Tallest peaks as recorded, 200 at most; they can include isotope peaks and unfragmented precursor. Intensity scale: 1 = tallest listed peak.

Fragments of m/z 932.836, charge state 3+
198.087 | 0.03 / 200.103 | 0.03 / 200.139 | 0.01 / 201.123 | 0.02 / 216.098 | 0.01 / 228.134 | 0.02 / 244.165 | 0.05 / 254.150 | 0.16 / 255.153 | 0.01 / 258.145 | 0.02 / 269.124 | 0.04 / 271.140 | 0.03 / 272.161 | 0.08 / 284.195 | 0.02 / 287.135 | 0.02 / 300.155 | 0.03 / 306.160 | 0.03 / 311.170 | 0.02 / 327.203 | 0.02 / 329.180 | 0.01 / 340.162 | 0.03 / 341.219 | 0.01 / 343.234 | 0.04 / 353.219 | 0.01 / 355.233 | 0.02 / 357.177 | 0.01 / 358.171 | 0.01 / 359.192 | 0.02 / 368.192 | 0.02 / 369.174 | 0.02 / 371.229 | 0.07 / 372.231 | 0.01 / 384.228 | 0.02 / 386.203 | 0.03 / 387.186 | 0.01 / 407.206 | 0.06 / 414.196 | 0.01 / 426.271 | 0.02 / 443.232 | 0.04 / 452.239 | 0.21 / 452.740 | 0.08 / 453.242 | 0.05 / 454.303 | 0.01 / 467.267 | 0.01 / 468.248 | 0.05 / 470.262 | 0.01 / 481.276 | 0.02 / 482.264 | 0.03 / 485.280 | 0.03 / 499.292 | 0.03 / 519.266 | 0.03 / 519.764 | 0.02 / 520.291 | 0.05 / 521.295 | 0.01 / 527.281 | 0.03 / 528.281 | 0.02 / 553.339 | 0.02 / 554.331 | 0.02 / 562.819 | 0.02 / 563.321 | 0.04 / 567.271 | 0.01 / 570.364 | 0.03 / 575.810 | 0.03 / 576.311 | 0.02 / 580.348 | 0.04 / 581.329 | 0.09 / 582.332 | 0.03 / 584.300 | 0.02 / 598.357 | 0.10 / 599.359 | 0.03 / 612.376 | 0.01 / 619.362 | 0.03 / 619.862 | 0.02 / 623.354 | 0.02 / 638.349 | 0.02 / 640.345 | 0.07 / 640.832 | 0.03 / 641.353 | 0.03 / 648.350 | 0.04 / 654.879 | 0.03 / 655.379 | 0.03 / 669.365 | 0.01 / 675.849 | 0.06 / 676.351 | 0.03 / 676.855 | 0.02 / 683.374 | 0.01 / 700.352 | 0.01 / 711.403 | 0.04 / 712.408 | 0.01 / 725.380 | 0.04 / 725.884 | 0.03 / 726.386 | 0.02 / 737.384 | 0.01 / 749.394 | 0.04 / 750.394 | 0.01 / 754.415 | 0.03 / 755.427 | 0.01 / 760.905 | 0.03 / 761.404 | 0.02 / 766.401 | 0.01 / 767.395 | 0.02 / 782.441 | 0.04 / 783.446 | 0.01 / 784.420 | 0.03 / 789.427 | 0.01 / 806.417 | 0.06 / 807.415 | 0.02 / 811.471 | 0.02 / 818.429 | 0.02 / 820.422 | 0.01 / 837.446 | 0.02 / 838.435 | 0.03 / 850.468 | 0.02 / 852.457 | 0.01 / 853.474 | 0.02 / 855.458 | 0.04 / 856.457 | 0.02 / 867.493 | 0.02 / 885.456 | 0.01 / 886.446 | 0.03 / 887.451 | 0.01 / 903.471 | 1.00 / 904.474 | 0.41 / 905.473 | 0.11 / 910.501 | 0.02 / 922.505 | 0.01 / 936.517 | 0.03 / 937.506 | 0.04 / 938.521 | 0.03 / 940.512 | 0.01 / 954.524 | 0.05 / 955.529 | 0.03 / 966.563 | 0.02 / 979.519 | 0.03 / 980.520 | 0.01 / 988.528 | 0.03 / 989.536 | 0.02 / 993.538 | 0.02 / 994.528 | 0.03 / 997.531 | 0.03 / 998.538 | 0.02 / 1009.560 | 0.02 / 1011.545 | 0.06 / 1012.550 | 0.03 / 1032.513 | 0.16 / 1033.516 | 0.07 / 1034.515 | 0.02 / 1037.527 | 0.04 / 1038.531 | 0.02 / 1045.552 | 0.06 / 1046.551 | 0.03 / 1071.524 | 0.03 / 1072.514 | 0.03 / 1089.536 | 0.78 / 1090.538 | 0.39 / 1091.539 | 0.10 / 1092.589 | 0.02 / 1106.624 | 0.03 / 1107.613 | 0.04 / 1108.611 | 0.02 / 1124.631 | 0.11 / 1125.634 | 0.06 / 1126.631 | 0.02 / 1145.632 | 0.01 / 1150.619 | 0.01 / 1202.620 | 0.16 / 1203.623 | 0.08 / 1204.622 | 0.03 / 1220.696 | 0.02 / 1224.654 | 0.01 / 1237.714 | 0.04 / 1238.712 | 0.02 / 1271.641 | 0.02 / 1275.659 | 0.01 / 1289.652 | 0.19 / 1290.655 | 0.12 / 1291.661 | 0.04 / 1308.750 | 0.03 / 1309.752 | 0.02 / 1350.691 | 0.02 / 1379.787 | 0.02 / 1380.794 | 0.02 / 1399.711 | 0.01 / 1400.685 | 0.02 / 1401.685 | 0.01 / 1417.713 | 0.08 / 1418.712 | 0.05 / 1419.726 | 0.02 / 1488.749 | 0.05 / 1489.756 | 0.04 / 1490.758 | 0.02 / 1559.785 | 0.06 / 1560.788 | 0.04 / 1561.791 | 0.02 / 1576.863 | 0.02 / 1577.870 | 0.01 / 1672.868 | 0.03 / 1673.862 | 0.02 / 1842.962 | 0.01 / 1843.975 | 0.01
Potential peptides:
1. GTLVNIGEAVGIIAAQSIGEPGTQLTMR | 99%
Mods: none
Calculated monoisotopic mass: 2795.4851 Da
Protein: DNA-directed RNA polymerase subunit beta' (rpoC, A1B017)
Protein positions: 903-930
Species: Paracoccus denitrificans
Residues the ladder does not order: G1-L3, N5-I6, M27-R28
Fragment ions: 306.16 y2 +MR | 407.21 y3 +T | 520.29 y4 +L | 648.35 y5 +Q | 749.39 y6 +T | 806.42 y7 +G | 903.47 y8 +P | 452.24 y8²⁺ | 1032.51 y9 +E | 1089.54 y10 +G | 1202.62 y11 +I | 1289.65 y12 +S | 1417.71 y13 +Q | 1488.75 y14 +A | 1559.79 y15 +A | 1672.87 y16 +I | 1842.96 y18 +GI | 272.16 b3 +GTL | 371.23 b4 +V | 598.36 b6 +NI | 655.38 b7 +G | 784.42 b8 +E | 855.46 b9 +A | 954.52 b10 +V | 1011.55 b11 +G | 1124.63 b12 +I | 1237.71 b13 +I | 1308.75 b14 +A | 1379.79 b15 +A | 885.46 y8-H2O | 886.45 y8-NH3 | 443.23 y8-H2O²⁺ | 1071.52 y10-H2O | 1072.51 y10-NH3 | 1271.64 y12-H2O | 1399.71 y13-H2O | 1400.69 y13-NH3 | 700.35 y13-H2O²⁺ | 254.15 b3-H2O | 353.22 b4-H2O | 468.25 b5-NH3 | 580.35 b6-H2O | 581.33 b6-NH3 | 638.35 b7-NH3 | 767.40 b8-NH3 | 837.45 b9-H2O | 838.44 b9-NH3 | 936.52 b10-H2O | 937.51 b10-NH3 | 993.54 b11-H2O | 994.53 b11-NH3 | 1106.62 b12-H2O | 1107.61 b12-NH3 | 1220.70 b13-NH3 | 1576.86 b17-H2O | 244.17 a3 | 343.23 a4 | 570.36 a6 | 198.09 internal QS-H2O | 200.10 internal AQ | 200.14 internal NI-CO | 201.12 internal SI | 216.10 internal QS | 228.13 internal NI | 258.15 internal SIG | 269.12 internal AQS-H2O | 271.14 internal AAQ | 284.20 internal GII | 287.14 internal AQS | 300.16 internal IGE | 311.17 internal QSI-H2O | 327.20 internal LVN | 329.18 internal QSI | 341.22 internal AVGI | 355.23 internal GIIA | 357.18 internal GEAV | 358.17 internal AAQS | 386.20 internal QSIG | 387.19 internal SIGE | 414.20 internal NIGE | 255.15 b3-H2O iso1 | 372.23 b4 iso1 | 452.74 y8²⁺ iso1 | 453.24 y8²⁺ iso2 | 521.30 y4 iso1 | 582.33 b6-NH3 iso1 | 599.36 b6 iso1 | 750.39 y6 iso1 | 807.42 y7 iso1 | 856.46 b9 iso1 | 887.45 y8-NH3 iso1 | 904.47 y8 iso1 | 905.47 y8 iso2 | 955.53 b10 iso1 | 1012.55 b11 iso1 | 1033.52 y9 iso1 | 1034.52 y9 iso2 | 1090.54 y10 iso1 | 1091.54 y10 iso2 | 1108.61 b12-NH3 iso1 | 1125.63 b12 iso1 | 1126.63 b12 iso2 | 1203.62 y11 iso1 | 1204.62 y11 iso2 | 1238.71 b13 iso1 | 1290.66 y12 iso1 | 1291.66 y12 iso2 | 1309.75 b14 iso1 | 1380.79 b15 iso1 | 1401.69 y13-NH3 iso1 | 1418.71 y13 iso1 | 1419.73 y13 iso2 | 1489.76 y14 iso1 | 1490.76 y14 iso2 | 1560.79 y15 iso1 | 1561.79 y15 iso2 | 1577.87 b17-H2O iso1 | 1673.86 y16 iso1 | 1843.98 y18 iso1
Probable second peptide in the scan: VPLGNEQINAIEAVAMVGGLSTSLADPK (3+, m/z 932.16): 359.19 y3 | 481.28 b5 | 818.43 y8 | 988.53 y10 | 1045.55 y11 | 1275.66 y13

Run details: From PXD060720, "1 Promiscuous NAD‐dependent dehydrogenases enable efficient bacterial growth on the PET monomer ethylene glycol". Species: Paracoccus denitrificans SD1. Conditions of this sample: material: cells. The peptides result from digestion with trypsin. Instrument used: Orbitrap Exploris 480. Fragmentation used: HCD.